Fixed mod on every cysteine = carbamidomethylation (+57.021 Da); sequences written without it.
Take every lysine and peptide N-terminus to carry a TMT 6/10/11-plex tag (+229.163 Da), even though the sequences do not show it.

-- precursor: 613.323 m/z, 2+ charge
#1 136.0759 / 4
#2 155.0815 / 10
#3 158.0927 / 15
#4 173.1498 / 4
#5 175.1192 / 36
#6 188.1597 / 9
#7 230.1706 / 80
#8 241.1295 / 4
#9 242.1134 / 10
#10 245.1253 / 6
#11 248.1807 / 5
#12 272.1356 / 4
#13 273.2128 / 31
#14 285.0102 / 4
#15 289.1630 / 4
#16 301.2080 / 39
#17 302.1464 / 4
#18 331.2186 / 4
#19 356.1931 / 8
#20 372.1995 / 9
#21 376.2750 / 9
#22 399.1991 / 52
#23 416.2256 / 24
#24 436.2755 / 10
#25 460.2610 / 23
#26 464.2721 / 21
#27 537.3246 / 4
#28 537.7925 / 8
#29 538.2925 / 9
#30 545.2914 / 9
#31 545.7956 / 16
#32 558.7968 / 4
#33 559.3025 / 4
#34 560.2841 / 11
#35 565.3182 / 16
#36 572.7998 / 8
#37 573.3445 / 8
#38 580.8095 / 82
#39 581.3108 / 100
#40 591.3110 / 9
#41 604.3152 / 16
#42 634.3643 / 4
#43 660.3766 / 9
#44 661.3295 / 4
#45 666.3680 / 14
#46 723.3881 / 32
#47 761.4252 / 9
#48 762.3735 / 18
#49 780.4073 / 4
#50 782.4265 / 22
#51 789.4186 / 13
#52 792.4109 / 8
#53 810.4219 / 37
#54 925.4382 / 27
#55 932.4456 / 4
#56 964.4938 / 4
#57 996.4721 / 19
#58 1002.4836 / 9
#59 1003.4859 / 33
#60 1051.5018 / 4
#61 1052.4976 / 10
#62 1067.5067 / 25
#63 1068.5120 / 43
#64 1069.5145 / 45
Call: AYTTGSPGSR (confidence 99%)
Protein match: Rho family-interacting cell polarization regulator 1 (RIPOR1, Q6ZS17); Observed mass: 1224.631 Da; Stretches of unproven order: P7-G8
Explained peaks:
y1: 175.1192
y4: 416.2256
y6: 560.2841
y7: 661.3295
y8: 762.3735
y9: 925.4382
b1: 301.2080
b2: 464.2721
b3: 565.3182
b4: 666.3680
b5: 723.3881
b6: 810.4219
b8: 964.4938
y1-17: 158.0927
y2-17: 245.1253
y3-17: 302.1464
y4-17: 399.1991
b6-18: 792.4109
a1: 273.2128
a2: 436.2755
a3: 537.3246
a6: 782.4265
parent-18(2+): 604.3152
int. GSP: 242.1134
Imm-Y: 136.0759
whole tag: 230.1706

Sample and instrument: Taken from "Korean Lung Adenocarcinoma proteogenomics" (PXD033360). The sample analysed here came from Homo sapiens. Experimental condition: material: lung tissue; clinical group: never-smoker lung adenocarcinoma without EGFR or ALK alteration; extract: tryptic peptides, high-pH reversed-phase fraction, global proteome; fraction: 10. The sample was digested using trypsin. Instrument: Q Exactive, HCD.